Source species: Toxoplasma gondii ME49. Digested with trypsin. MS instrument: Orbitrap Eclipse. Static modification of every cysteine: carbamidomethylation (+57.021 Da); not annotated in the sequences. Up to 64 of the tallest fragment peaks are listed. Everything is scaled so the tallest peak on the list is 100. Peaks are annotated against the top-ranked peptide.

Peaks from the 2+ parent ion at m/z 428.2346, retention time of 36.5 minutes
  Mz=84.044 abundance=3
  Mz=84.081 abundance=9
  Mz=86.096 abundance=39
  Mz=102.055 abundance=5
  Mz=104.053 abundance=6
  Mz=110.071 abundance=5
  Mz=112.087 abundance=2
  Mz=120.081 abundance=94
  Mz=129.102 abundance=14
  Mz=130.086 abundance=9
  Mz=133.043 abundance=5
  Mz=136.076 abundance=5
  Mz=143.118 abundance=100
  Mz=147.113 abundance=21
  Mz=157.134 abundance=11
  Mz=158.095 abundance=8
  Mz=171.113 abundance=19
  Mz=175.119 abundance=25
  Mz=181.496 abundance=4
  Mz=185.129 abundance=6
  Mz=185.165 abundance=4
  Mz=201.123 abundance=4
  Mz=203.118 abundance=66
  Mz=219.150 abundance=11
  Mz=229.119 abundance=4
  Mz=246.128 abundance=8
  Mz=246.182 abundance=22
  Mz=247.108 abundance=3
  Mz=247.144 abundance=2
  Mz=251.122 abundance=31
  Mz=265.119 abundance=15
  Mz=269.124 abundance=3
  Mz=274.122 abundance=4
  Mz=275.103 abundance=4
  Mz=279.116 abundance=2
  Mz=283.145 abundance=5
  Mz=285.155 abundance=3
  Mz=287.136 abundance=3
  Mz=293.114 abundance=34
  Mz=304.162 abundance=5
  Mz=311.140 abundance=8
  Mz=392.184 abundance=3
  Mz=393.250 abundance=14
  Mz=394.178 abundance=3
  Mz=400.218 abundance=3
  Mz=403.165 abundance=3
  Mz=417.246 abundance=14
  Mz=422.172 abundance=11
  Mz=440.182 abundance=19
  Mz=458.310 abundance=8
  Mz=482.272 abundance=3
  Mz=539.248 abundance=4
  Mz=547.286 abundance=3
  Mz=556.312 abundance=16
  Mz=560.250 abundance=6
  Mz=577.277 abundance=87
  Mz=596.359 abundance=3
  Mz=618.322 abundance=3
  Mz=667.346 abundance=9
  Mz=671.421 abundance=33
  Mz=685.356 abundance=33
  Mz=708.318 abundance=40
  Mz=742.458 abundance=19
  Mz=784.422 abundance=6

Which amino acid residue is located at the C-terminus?
K, lysine.

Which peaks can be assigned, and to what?
  84.044 imm E-H2O
  84.081 imm K-NH3
  102.055 imm E
  120.081 imm F
  129.102 y1-H2O
  130.086 y1-NH3
  136.076 imm Y
  143.118 a2
  147.113 y1
  171.113 b2
  246.182 y2
  392.184 internal VEY
  393.250 y3
  422.172 internal EYF-H2O
  440.182 internal EYF
  539.248 internal VEYF
  556.312 y4
  667.346 y5-H2O
  685.356 y5
  784.422 y6

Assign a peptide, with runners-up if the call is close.
AVEYFVK (near certain, 99%)

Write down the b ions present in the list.
b2.

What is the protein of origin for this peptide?
Rhoptry kinase family protein ROP40 (Incomplete catalytic triad) (ROP40, S8G8N6), residues 181 to 187.

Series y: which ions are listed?
y1, y2, y3, y4, y5 and y6.